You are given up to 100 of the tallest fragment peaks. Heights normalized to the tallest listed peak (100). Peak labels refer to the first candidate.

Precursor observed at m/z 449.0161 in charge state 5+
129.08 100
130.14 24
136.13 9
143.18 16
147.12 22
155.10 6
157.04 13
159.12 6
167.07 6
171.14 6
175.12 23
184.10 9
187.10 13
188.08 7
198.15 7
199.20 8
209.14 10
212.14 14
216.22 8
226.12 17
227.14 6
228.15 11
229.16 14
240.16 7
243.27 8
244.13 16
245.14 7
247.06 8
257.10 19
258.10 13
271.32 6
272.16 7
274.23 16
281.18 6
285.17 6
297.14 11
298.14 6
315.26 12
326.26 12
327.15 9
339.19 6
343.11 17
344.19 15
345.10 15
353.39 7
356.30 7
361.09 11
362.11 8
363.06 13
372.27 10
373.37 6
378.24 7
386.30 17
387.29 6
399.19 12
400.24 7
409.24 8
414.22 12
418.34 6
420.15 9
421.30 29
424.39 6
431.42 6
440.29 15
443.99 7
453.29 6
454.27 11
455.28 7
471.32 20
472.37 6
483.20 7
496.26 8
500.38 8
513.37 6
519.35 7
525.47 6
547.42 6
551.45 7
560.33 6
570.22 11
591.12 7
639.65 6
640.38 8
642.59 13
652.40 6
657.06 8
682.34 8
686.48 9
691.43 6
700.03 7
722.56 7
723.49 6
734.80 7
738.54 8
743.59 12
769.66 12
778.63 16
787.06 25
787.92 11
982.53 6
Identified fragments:
129.08  b2
136.13  imm. Y
212.14  b3-H2O
343.11  b4
743.59  y13-H3PO4 2+ or a8
787.06  b15 2+
Peptide candidates:
#1 AGTLIMALHDASDYLLES[Phospho]AK[Acetyl], low, 60%
#2 [Acetyl]-AGTLIMALHDASDYLLES[Phospho]AK, very low, 25%
#3 AGTLIMALHDASDY[Phospho]LLESAK[Acetyl], very low, 5%
Too few site-determining ions to place the modification firmly.
Source protein: Ceramide synthase 2 (Cers2, Q924Z4) | Taxon: Mus musculus

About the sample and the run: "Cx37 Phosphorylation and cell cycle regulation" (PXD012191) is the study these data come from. Sample source (organism): Mus musculus. Recorded for this sample: strain: iRin37-WT (rat insulinoma cell line); material: cells, immunoprecipitated Cx37 gel band; genotype: doxycycline-inducible wild type Cx37; time: 24 h doxycycline induction; extract: Cx37 immunoprecipitation, in-gel trypsin digest. Instrument used: Orbitrap Fusion Lumos. Fragment tolerance: 0.5 m/z.